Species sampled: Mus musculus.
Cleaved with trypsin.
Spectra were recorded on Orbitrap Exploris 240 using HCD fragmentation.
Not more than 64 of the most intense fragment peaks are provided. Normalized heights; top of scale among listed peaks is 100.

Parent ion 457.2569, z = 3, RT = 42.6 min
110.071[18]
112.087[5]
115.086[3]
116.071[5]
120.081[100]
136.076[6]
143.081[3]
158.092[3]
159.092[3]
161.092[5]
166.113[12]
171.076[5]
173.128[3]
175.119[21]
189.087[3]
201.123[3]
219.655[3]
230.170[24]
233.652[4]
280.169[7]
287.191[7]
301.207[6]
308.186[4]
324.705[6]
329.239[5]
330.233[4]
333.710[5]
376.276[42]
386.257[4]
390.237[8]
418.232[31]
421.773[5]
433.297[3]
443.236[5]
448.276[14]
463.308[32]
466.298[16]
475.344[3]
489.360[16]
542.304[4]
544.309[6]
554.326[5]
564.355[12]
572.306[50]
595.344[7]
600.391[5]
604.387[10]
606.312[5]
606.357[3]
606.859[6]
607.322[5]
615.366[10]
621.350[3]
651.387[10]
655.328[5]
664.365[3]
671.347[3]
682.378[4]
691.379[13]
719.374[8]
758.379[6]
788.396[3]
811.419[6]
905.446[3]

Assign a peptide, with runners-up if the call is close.
[+229.1629]-GMPGFSTSK[+229.1629]
Chance of being right: 0.99

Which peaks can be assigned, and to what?
imm. F (120.081), b4 (572.306), y1 (376.276), y2 (463.308), b2 (418.232), intact tag (230.170), a5 (691.379), y3 (564.355), y4 (651.387), a2 (390.237), b5 (719.374), b1 (287.191), a4 (544.309), internal-ST-CO (161.092), internal-ST-H2O (171.076), internal-ST (189.087), b6-H2O (788.396)

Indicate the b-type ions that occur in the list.
b1, b2, b4 and b5.

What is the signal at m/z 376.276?
m/z: 376.276 | Ion: y1 | Description: the last residue (K), charge 1+

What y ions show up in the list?
y1, y2, y3 and y4.